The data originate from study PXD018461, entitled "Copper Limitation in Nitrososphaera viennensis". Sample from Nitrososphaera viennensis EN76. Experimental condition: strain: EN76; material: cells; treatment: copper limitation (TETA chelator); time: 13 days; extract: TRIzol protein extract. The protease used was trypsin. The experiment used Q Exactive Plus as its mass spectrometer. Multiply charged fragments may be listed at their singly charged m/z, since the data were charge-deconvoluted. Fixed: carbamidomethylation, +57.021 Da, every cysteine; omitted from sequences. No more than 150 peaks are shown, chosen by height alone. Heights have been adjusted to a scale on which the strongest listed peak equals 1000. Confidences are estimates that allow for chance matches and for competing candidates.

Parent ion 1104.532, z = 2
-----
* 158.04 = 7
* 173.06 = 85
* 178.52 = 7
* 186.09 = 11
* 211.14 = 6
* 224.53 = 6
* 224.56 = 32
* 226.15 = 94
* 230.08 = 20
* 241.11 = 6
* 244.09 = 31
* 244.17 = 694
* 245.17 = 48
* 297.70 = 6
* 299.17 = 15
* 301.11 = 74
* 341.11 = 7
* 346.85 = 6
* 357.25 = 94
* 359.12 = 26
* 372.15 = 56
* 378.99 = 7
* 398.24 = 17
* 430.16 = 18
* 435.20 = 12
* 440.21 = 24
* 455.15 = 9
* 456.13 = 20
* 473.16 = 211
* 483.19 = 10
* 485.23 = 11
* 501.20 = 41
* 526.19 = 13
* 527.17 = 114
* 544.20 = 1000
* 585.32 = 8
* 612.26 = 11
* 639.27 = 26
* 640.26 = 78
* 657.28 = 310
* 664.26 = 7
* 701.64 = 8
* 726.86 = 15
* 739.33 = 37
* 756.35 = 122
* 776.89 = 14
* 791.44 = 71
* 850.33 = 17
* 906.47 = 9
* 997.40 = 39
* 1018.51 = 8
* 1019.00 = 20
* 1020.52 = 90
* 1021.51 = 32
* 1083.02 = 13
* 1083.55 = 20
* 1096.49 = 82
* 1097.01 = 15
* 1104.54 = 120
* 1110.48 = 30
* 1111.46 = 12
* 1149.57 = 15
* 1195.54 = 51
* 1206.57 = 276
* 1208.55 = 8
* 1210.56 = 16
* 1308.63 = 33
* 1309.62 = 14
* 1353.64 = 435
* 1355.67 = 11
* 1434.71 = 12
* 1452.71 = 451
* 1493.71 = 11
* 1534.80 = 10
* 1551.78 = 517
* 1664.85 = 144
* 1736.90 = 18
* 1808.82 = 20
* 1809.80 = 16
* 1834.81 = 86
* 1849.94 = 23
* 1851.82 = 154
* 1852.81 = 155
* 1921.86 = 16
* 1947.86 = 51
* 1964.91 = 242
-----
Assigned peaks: 244.17 (y2), 357.25 (y3), 791.44 (y6), 906.47 (y7), 1020.52 (y9), 1206.57 (y11), 1353.64 (y12), 1452.71 (y13), 726.86 (y13++), 1551.78 (y14), 1664.85 (y15), 1849.94 (y17), 1018.51 (y19++), 173.06 (b1), 244.09 (b2), 359.12 (b3), 473.16 (b4), 544.20 (b5), 657.28 (b6), 756.35 (b7), 1851.82 (b17), 1964.91 (b18), 226.15 (y2-H2O), 1434.71 (y13-H2O), 341.11 (b3-H2O), 455.15 (b4-H2O), 456.13 (b4-NH3), 526.19 (b5-H2O), 527.17 (b5-NH3), 639.27 (b6-H2O), 640.26 (b6-NH3), 739.33 (b7-NH3), 1947.86 (b18-NH3), 1104.54 (precursor++), 186.09 (NA internal), 211.14 (IP internal), 230.08 (DN internal), 299.17 (NAI internal), 301.11 (ADN internal), 372.15 (ADNA internal), 398.24 (NAIV internal), 435.20 (DRY internal), 245.17 (y2 iso1), 1852.81 (b17 iso1)
Best candidate: (carb)-EADNAIVVFGEGGDRYDIPK - 0.90
Calculated mass: 2207.0495 Da
Explained intensity: 88%
Bond coverage: 14 of 19
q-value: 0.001
Protein match: Uncharacterized protein (NVIE_010650, A0A060HNZ6)
Organism: Nitrososphaera viennensis